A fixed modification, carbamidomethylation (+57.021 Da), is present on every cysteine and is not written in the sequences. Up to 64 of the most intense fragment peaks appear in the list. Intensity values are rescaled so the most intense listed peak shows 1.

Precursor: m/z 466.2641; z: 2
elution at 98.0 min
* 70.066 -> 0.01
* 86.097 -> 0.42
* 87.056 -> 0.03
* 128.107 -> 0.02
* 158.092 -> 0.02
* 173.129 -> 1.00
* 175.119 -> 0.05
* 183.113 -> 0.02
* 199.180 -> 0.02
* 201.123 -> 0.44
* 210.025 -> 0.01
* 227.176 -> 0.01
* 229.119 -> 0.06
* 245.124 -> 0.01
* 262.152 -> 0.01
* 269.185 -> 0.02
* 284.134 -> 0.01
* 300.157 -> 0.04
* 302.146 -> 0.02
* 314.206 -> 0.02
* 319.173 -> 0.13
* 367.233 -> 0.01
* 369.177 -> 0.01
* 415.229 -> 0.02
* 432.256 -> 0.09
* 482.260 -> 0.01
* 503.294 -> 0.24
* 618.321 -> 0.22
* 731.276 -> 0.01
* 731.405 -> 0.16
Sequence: SLLDALGSR
Certainty: near certain, 99%
Modified residues: none | Monoisotopic mass: 930.5134 Da | Error: +0.2 ppm | Cleavages seen: 7 of 8 | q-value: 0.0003 | Protein's organism: Chlamydomonas reinhardtii | Observed mass: 930.514 Da
Identified fragments: 86.097 imm L/I | 158.092 y1-NH3 | 173.129 a2 | 175.119 y1 | 183.113 b2-H2O | 199.180 int LL-CO | 201.123 b2 | 227.176 int LL | 229.119 int LD | 245.124 y2-NH3 | 262.152 y2 | 300.157 int LDA | 302.146 y3-NH3 | 314.206 b3 | 319.173 y3 | 415.229 y4-NH3 | 432.256 y4 | 482.260 b5-H2O | 503.294 y5 | 618.321 y6 | 731.405 y7

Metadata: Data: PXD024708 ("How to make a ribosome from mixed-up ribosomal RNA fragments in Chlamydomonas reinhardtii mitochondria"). Sample from Chlamydomonas reinhardtii. Digestion was done with trypsin. The instrument in this experiment was Q Exactive.